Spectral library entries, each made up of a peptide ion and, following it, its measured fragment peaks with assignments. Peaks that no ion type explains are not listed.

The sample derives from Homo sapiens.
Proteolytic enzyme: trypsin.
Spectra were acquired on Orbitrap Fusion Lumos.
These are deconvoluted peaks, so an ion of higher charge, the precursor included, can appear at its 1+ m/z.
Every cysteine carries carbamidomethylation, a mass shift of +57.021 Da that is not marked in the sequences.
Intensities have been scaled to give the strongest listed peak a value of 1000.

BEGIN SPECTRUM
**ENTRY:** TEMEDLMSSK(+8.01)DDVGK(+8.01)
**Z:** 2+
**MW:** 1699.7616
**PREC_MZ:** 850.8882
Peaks
Ion at 155.127, int. 54 = y1
Ion at 203.102, int. 233 = a2
Ion at 212.148, int. 243 = y2
Ion at 213.087, int. 47 = b2-H2O
Ion at 231.097, int. 513 = b2
Ion at 261.090, int. 68 = internal-EM
Ion at 311.216, int. 161 = y3
Ion at 362.138, int. 133 = b3
Ion at 376.118, int. 188 = internal-MED
Ion at 426.243, int. 69 = y4
Ion at 489.202, int. 51 = internal-MEDL
Ion at 491.182, int. 45 = b4
Ion at 541.272, int. 72 = y5
Ion at 548.289, int. 41 = y10++
Ion at 588.199, int. 51 = b5-H2O
Ion at 606.209, int. 115 = b5
Ion at 677.379, int. 51 = y6
Ion at 701.284, int. 56 = b6-H2O
Ion at 719.292, int. 96 = b6
Ion at 764.412, int. 107 = y7
Ion at 964.469, int. 59 = y9-H2O
Ion at 982.485, int. 670 = y9
Ion at 1095.568, int. 326 = y10
Ion at 1210.596, int. 515 = y11
Ion at 1275.532, int. 45 = b11
Ion at 1321.630, int. 55 = y12-H2O
Ion at 1339.638, int. 456 = y12
Ion at 1390.562, int. 259 = b12
Ion at 1470.679, int. 1000 = y13
Ion at 1489.625, int. 75 = b13
END SPECTRUM
How sure: very strong

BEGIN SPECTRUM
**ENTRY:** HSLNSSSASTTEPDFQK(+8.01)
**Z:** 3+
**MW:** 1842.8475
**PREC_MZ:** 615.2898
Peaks
Ion at 110.071, int. 53 = imm H
Ion at 120.081, int. 110 = imm F
Ion at 137.116, int. 62 = y1-H2O
Ion at 155.127, int. 70 = y1
Ion at 213.087, int. 41 = internal-PD
Ion at 225.098, int. 48 = b2
Ion at 231.097, int. 45 = internal-TE
Ion at 304.643, int. 42 = b6-H2O++
Ion at 321.671, int. 96 = y5++
Ion at 348.159, int. 109 = b7-H2O++
Ion at 383.678, int. 142 = b8-H2O++
Ion at 430.254, int. 110 = y3
Ion at 436.199, int. 88 = b9++
Ion at 452.226, int. 42 = b4
Ion at 477.719, int. 43 = b10-H2O++
Ion at 488.214, int. 66 = internal-PDFQ
Ion at 528.241, int. 91 = b11-H2O++
Ion at 539.259, int. 60 = b5
Ion at 608.281, int. 112 = b6-H2O
Ion at 626.291, int. 88 = b6
Ion at 642.334, int. 1000 = y5
Ion at 695.312, int. 383 = b7-H2O
Ion at 713.323, int. 176 = b7
Ion at 753.367, int. 168 = y6-H2O
Ion at 766.348, int. 191 = b8-H2O
Ion at 771.378, int. 211 = y6
Ion at 784.359, int. 280 = b8
Ion at 853.382, int. 202 = b9-H2O
Ion at 871.395, int. 138 = b9
Ion at 872.424, int. 538 = y7
Ion at 954.429, int. 55 = b10-H2O
Ion at 973.471, int. 256 = y8
Ion at 1060.504, int. 256 = y9
END SPECTRUM
How sure: very strong